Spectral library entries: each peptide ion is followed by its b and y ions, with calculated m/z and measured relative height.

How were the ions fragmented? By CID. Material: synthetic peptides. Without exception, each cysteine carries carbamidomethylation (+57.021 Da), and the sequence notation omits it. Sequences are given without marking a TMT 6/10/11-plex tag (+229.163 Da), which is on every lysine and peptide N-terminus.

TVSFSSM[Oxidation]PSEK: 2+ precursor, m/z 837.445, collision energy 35
331.218(195) [b1]
376.276(661) [y1]
418.723(26) [y5^2]
430.286(337) [b2]
505.318(272) [y2]
505.755(39) [y7^2]
517.318(246) [b3]
579.289(52) [y8^2]
592.350(91) [y3]
622.805(52) [y9^2]
664.387(272) [b4]
672.339(78) [y10^2]
689.403(999) [y4]
751.419(376) [b5]
923.471(143) [y6]
985.486(610) [b7]
1010.503(234) [y7]
1157.571(117) [y8]
1169.571(117) [b9]
1244.603(221) [y9]
1298.614(234) [b10]
1343.671(117) [y10]

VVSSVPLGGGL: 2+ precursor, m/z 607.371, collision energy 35
303.166(50) [y4]
329.239(10) [b1]
428.307(30) [b2]
513.303(999) [y6]
515.339(20) [b3]
701.440(929) [b5]
786.436(30) [y9]
885.504(20) [y10]
911.576(100) [b7]
968.598(40) [b8]
1025.619(10) [b9]

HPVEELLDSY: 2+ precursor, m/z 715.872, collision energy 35
269.113(40) [y2]
367.229(90) [b1]
384.140(30) [y3]
411.221(330) [b5^2]
467.763(589) [b6^2]
497.224(30) [y4]
524.305(220) [b7^2]
563.350(120) [b3]
581.819(999) [b8^2]
610.308(30) [y5]
625.335(639) [b9^2]
692.393(100) [b4]
739.351(10) [y6]
821.435(130) [b5]
868.393(20) [y7]
934.520(250) [b6]
1047.604(210) [b7]
1064.515(40) [y9]
1162.631(60) [b8]

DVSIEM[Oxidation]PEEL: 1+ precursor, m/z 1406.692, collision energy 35
444.266(90) [b2]
487.240(30) [y4]
531.298(220) [b3]
644.382(310) [b4]
773.424(999) [b5]
920.460(689) [b6]
963.434(10) [y8]
1017.512(20) [b7]
1062.502(20) [y9]
1146.555(160) [b8]
1275.598(470) [b9]

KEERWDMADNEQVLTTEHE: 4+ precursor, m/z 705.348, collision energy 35
285.119(40) [y2]
358.739(30) [b2^2]
414.162(10) [y3]
414.709(10) [y7^2]
434.912(110) [b6^3]
478.738(20) [y8^2]
501.311(20) [b4^2]
502.271(20) [b8^3]
515.210(50) [y4]
540.613(310) [b9^3]
543.259(10) [y9^2]
578.628(70) [b10^3]
587.428(20) [b1]
600.281(20) [y10^2]
616.257(180) [y5]
621.642(320) [b11^3]
651.864(70) [b6^2]
657.794(50) [y11^2]
658.627(90) [y16^3]
664.328(999) [b12^3]
693.313(30) [y12^2]
697.351(60) [b13^3]
716.471(10) [b2]
717.384(20) [b7^2]
729.341(220) [y6]
735.045(160) [b14^3]
744.655(10) [y18^3]
752.903(20) [b8^2]
768.728(60) [b15^3]
802.411(20) [b16^3]
810.416(110) [b9^2]
816.346(10) [y14^2]
828.410(130) [y7]
845.513(50) [b3]
867.438(80) [b10^2]
891.111(10) [b18^3]
931.959(90) [b11^2]
956.468(30) [y8]
987.437(30) [y16^2]
995.988(240) [b12^2]
1045.522(100) [b13^2]
1102.065(10) [b14^2]
1199.554(20) [y10]

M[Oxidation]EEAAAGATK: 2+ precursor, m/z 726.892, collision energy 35
374.232(10) [y6^2]
376.276(450) [y1]
377.206(220) [b1]
409.750(20) [y7^2]
474.272(10) [y8^2]
477.323(539) [y2]
506.248(280) [b2]
538.793(20) [y9^2]
548.361(290) [y3]
605.382(999) [y4]
635.291(410) [b3]
676.419(819) [y5]
706.328(450) [b4]
747.456(509) [y6]
777.365(370) [b5]
818.493(849) [y7]
848.402(380) [b6]
905.424(130) [b7]
947.536(559) [y8]
976.461(220) [b8]
1076.578(380) [y9]
1077.508(360) [b9]

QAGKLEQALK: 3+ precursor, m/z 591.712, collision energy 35
188.642(20) [y1^2]
245.184(20) [y2^2]
344.731(10) [y4^2]
358.229(280) [b1]
376.276(619) [y1]
409.253(10) [y5^2]
422.276(220) [b4^2]
429.266(150) [b2]
478.818(290) [b5^2]
486.287(50) [b3]
489.360(440) [y2]
543.340(999) [b6^2]
560.397(719) [y3]
607.369(549) [b7^2]
642.887(460) [b8^2]
644.424(120) [y7^2]
672.934(290) [y8^2]
688.456(490) [y4]
699.429(300) [b9^2]
708.453(749) [y9^2]
817.498(190) [y5]
843.545(20) [b4]
930.582(120) [y6]
956.629(10) [b5]
1085.672(30) [b6]
1213.730(10) [b7]

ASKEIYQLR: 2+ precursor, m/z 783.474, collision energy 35
288.203(40) [y2]
301.207(70) [b1]
388.239(30) [b2]
416.262(50) [y3]
437.774(160) [b4^2]
494.316(120) [b5^2]
575.847(220) [b6^2]
579.325(170) [y4]
589.858(70) [y7^2]
633.374(220) [y8^2]
639.877(999) [b7^2]
692.409(529) [y5]
696.419(689) [b8^2]
745.497(160) [b3]
821.452(110) [y6]
874.540(480) [b4]
987.624(150) [b5]
1150.687(130) [b6]
1178.709(70) [y7]
1265.741(180) [y8]
1278.746(150) [b7]
1391.830(270) [b8]

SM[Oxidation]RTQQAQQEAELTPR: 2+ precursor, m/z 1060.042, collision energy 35
486.303(599) [y4]
686.383(999) [y6]
924.460(200) [b14^2]
1433.700(400) [b10]
1633.780(400) [b12]

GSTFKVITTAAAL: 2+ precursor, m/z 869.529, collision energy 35
539.837(100) [b6^2]
596.379(250) [b7^2]
622.340(10) [b4]
632.397(10) [y10^2]
646.903(170) [b8^2]
660.393(40) [y7]
682.921(10) [y11^2]
697.426(410) [b9^2]
726.437(10) [y12^2]
732.945(999) [b10^2]
759.461(10) [y8]
768.464(60) [b11^2]
803.982(20) [b12^2]
979.598(30) [b5]
1078.666(40) [b6]
1116.719(10) [y9]
1191.750(60) [b7]
1292.798(30) [b8]

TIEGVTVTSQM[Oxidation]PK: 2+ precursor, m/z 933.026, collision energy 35
444.302(166) [b2]
473.328(999) [y2]
573.345(500) [b3]
630.366(333) [b4]
729.434(666) [b5]
830.482(500) [b6]
835.455(166) [y5]
1030.598(333) [b8]
1136.618(333) [y8]
1245.689(333) [b10]
1292.708(333) [y10]
1392.724(333) [b11]
1421.751(166) [y11]

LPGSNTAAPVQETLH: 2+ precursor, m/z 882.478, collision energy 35
269.161(30) [y2]
343.254(140) [b1]
370.208(20) [y3]
412.219(20) [y7^2]
497.328(30) [b3]
499.251(40) [y4]
533.780(10) [y10^2]
584.361(30) [b4]
627.310(50) [y5]
698.403(100) [b5]
711.355(70) [y14^2]
726.378(30) [y6]
799.451(70) [b6]
823.431(430) [y7]
870.488(190) [b7]
894.468(70) [y8]
941.525(999) [b8]
965.505(50) [y9]
1038.578(20) [b9]
1066.553(30) [y10]
1137.646(210) [b10]
1180.596(20) [y11]
1265.705(130) [b11]
1267.628(30) [y12]
1394.748(80) [b12]
1421.702(380) [y14]
1495.795(110) [b13]
1608.879(360) [b14]

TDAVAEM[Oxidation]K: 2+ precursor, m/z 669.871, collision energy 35
331.218(90) [b1]
376.276(150) [y1]
446.245(999) [b2]
447.252(160) [y6^2]
504.765(40) [y7^2]
517.282(250) [b3]
523.311(220) [y2]
616.350(619) [b4]
652.354(430) [y3]
687.387(210) [b5]
723.391(250) [y4]
816.430(400) [b6]
822.459(120) [y5]
893.496(609) [y6]
963.465(70) [b7]
1008.523(130) [y7]

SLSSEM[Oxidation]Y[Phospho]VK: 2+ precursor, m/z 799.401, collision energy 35
317.202(80) [b1]
376.276(270) [y1]
430.286(190) [b2]
475.344(60) [y2]
517.318(150) [b3]
604.350(60) [b4]
718.374(999) [y3]
733.393(160) [b5]
865.409(100) [y4]
880.428(40) [b6]
1081.484(110) [y6]
1123.458(50) [b7]
1168.516(150) [y7]
1222.526(180) [b8]
1281.600(60) [y8]